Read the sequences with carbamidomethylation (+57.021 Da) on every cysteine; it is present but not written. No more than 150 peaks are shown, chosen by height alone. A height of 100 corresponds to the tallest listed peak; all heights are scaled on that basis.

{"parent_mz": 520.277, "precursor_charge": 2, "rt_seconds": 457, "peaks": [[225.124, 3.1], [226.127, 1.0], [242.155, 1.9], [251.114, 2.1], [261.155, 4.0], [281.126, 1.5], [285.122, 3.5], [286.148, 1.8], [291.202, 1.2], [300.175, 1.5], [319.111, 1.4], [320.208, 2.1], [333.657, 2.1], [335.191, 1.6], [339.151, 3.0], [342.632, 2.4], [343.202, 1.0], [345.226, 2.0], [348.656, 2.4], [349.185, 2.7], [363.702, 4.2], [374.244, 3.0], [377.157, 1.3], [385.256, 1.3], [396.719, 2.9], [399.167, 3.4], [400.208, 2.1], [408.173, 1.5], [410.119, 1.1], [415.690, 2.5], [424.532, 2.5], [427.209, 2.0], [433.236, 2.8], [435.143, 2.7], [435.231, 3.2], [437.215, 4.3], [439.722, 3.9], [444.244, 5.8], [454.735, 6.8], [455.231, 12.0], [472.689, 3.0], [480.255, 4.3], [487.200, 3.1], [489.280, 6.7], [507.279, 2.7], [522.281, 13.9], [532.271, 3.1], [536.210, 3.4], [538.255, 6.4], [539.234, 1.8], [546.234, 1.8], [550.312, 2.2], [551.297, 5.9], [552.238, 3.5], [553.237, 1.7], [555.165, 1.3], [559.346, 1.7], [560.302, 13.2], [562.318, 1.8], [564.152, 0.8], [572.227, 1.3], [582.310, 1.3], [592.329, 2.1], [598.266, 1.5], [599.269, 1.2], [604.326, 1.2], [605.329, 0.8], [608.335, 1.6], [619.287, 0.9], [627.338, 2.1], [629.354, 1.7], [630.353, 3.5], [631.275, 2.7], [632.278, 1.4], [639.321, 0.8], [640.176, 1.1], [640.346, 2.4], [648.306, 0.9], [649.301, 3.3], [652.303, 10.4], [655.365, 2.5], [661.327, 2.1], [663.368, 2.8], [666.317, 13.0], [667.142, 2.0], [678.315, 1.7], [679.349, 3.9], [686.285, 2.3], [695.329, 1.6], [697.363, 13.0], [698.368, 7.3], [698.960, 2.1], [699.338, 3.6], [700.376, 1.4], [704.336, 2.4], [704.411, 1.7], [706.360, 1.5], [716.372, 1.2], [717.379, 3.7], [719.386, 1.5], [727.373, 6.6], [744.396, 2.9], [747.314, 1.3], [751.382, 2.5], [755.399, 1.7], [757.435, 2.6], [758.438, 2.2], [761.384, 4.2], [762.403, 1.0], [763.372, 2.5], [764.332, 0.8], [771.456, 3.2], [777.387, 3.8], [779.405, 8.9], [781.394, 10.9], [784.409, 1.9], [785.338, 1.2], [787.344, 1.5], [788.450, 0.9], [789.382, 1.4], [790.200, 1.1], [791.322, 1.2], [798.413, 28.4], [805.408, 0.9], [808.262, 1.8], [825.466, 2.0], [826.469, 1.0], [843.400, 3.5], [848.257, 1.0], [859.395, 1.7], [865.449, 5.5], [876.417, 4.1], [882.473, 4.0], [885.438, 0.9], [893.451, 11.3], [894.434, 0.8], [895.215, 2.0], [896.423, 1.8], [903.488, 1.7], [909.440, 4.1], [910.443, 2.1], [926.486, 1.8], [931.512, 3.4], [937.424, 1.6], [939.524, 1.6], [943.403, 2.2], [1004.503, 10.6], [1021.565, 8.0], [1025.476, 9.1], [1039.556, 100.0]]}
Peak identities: 261.155 [y2 +NK], 374.244 [y3 +L], 560.302 [y5 +AD], 697.363 [y6 +H], 349.185 [y6++], 798.413 [y7 +T], 926.486 [y8 +Q], 343.202 [b3 +LQT], 480.255 [b4 +H], 551.297 [b5 +A], 666.317 [b6 +D], 779.405 [b7 +L], 893.451 [b8 +N], 679.349 [y6-H2O], 781.394 [y7-NH3], 909.440 [y8-NH3], 454.735 [y8-H2O++], 455.231 [y8-NH3++], 225.124 [b2-NH3], 648.306 [b6-H2O], 649.301 [b6-NH3], 761.384 [b7-H2O], 876.417 [b8-NH3], 865.449 [a8], 1039.556 [p], 437.215 [internal HADL], 226.127 [b2-NH3 isotope], 698.368 [y6 isotope], 910.443 [y8-NH3 isotope]
Rank 1: LQTHADLNK
Conf.: 90%
Modified residues: none
Molecular formula: C44H74N14O15
Calculated mass: 1038.5458 Da
Source protein: Spectrin beta chain, erythrocytic (SPTB, P11277)
Position in protein: 1385-1393
Order taken from the database: none

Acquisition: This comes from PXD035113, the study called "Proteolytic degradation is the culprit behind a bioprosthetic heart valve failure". The sample is from Homo sapiens. Enzyme used for proteolysis: trypsin. MS instrument: maXis.